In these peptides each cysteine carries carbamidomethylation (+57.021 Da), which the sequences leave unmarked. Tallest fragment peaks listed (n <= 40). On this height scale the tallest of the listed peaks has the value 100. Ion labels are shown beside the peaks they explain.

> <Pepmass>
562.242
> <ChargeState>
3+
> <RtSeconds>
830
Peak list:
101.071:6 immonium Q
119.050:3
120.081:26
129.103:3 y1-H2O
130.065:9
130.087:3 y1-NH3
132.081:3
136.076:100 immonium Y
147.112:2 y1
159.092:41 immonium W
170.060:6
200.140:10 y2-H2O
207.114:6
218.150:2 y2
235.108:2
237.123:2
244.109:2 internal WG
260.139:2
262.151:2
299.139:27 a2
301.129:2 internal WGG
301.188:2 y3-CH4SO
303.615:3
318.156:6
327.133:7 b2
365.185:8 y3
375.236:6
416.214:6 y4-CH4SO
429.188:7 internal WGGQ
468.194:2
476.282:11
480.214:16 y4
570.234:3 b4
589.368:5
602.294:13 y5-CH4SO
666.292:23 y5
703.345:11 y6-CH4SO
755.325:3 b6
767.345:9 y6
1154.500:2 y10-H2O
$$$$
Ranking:
1) YYWGGQYTWDM[Oxidation]AK (confidence 99%)
Calculated mass: 1683.7028 Da
Backbone bonds with an ion: 9 of 12
Taxon: Homo sapiens

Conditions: The analysed material came from Homo sapiens. The digesting enzyme was trypsin. Spectra were acquired by HCD fragmentation.